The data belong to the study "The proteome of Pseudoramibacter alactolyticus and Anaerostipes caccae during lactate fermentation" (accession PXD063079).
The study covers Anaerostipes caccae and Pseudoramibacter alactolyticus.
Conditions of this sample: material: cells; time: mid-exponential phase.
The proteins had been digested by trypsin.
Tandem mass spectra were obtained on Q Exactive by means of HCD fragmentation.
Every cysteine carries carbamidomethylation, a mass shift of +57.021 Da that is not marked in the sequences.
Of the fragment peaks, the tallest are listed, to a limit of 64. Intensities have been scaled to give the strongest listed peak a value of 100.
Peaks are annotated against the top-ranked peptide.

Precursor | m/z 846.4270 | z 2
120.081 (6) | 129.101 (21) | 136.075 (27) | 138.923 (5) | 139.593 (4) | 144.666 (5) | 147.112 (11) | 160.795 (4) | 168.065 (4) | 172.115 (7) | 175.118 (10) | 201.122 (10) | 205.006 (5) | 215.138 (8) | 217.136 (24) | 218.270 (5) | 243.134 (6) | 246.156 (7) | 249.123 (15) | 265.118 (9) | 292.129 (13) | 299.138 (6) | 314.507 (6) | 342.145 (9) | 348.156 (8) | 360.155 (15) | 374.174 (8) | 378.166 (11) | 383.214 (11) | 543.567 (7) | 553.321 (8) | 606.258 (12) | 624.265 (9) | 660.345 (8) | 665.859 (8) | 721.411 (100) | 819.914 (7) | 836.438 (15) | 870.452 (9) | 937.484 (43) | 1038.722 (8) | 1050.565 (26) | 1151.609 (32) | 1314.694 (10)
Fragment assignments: 175.118 -> y1, 246.156 -> y2, 383.214 -> y3, 553.321 -> y5, 721.411 -> y7, 836.438 -> y8, 937.484 -> y9, 1050.565 -> y10, 1151.609 -> y11, 378.166 -> b3, 360.155 -> b3-H2O, 624.265 -> b5-H2O, 249.123 -> a2, 215.138 -> internal-TI, 265.118 -> internal-TY, 120.081 -> imm. F, 136.075 -> imm. Y
Shortlist: {"EFTYTITDPAGIHAR": "high, 99%"}
Theoretical neutral mass: 1690.8315 Da
Precursor error: +4.7 ppm
Explained intensity: 60%
Bonds covered: 10 of 14
Protein: Phosphocarrier, HPr family (HMP0721_0030, E6MDE8)
Position in protein: 3-17
Organism: Pseudoramibacter alactolyticus
Measured neutral mass: 1690.839 Da